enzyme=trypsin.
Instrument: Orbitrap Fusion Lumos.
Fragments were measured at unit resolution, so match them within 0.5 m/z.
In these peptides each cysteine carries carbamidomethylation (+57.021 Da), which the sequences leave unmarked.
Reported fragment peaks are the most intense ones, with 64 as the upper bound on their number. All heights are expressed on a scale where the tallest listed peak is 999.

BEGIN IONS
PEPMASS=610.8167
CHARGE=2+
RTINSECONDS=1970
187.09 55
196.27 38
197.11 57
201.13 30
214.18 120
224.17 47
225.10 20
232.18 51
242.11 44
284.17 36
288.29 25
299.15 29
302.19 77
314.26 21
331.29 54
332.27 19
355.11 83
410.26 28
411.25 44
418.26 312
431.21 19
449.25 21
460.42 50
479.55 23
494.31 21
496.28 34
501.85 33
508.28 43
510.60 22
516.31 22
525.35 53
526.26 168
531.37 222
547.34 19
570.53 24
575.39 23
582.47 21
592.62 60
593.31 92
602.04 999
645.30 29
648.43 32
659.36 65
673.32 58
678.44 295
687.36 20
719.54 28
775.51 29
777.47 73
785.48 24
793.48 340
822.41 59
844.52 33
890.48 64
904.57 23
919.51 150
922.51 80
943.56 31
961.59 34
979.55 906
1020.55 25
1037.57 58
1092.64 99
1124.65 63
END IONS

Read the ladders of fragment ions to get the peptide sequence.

From precursor m/z 610.8167 and charge 2+, the neutral mass comes to 1219.619 Da.

y series (read from the C-terminus; start 19.018, water plus a proton):
y2 232.18: +213.16 = tentatively G + R, or N + V, order unknown
y3 331.29: +99.11 = V
y4 418.26: +86.97 = S
y5 531.37: +113.11 = L/I
y6 678.44: +147.07 = F
y7 793.48: +115.04 = D
y8 922.51: +129.03 = E
y9 979.55: +57.04 = G
y10 1092.64: +113.09 = L/I
Gap between the last y ion and the whole peptide (MH+): 127.99 = K/Q

Series: b; read from: N-terminus; start: a proton (1.007):
b2 242.11: +241.10 = tentatively K/Q + L/I, order unknown
b3 299.15: +57.04 = G
b? 890.48: +591.33 = a gap (residues unknown)
(MH+ - H2O) less the final b ion: 312.14 = possibly R + R

Reading, N- to C-terminus: (K/Q)LGEDFLSV{213.16} (unresolved stretches are given as masses). Leu and Ile weigh the same, so both are written L.

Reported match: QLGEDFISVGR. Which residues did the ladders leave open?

- GR: calculated 213.123, observed 213.16
Calculated mass 1219.620 Da; observed 1219.619 Da.

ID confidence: high, 99%
Peak annotations: a2+ or y2-H2O+ at 214.18, b2-H2O+ at 224.17, y2+ at 232.18, b2+ at 242.11, b3+ at 299.15, y3-NH3+ at 314.26, y3+ at 331.29, b4-H2O+ at 410.26, b4-NH3+ at 411.25, y4+ at 418.26, b5-H2O+ at 525.35, b5-NH3+ at 526.26, y5+ at 531.37, p-H2O++ at 602.04, b6-NH3+ at 673.32, y6+ at 678.44, b7-H2O+ at 785.48, y7+ at 793.48, b8+ at 890.48, y8-H2O+ at 904.57, y8+ at 922.51, y9+ at 979.55, y10+ at 1092.64